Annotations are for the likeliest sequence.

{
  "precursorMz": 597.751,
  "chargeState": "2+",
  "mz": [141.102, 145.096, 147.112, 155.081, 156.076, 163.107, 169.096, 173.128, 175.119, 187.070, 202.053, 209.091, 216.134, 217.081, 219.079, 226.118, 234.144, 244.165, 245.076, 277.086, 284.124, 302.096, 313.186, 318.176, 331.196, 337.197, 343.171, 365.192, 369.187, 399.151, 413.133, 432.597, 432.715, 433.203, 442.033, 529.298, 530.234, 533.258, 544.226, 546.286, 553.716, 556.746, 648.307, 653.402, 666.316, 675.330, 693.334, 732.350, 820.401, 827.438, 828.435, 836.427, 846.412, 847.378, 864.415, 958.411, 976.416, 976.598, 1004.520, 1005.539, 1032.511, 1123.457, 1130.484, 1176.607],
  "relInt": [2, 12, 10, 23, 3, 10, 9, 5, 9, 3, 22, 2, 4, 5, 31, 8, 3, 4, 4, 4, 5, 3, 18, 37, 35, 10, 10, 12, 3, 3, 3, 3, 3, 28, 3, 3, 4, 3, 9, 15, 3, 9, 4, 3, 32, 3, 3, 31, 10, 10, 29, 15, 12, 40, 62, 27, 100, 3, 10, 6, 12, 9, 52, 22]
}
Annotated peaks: 147.112 is y(1), 318.176 is y(3), 433.203 is y(4), 546.286 is y(5), 675.330 is y(6), 732.350 is y(7), 847.378 is y(8), 976.416 is y(9), 1123.457 is y(10), 219.079 is b(2), 958.411 is y(9)-18, 553.716 is y(10)-17(2+), 155.081 is b(2)-64, 284.124 is b(3)-64, 399.151 is b(4)-64, 302.096 is int EDG
Peptide call: AM(ox)EDGEIDGNK
How sure: 99%
PTMs: oxidation on M2
Chemical formula: C46H75N13O22S
Monoisotopic mass: 1193.4870 Da
Explained intensity: 41%
Backbone bonds with an ion: 9 of 10
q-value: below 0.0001
From protein: Nucleolin (NCL, P19338)
Protein's organism: Homo sapiens
Measured neutral mass: 1193.487 Da
Order taken from the database: G9-N10

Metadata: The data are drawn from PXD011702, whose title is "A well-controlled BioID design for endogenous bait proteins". Species sampled: Homo sapiens. Sample details: strain: HCT116; material: cells; treatment: doxorubicin and biotin; dose: doxorubicin 1 µM; biotin 50 µM; time: 24 h; medium: McCoy's 5A with dialyzed FBS; extract: streptavidin enrichment of biotinylated proteins. The proteins were cleaved with trypsin. Mass spectrometer: Q Exactive. Fragment peaks have been charge-reduced to 1+ wherever their charge could be determined.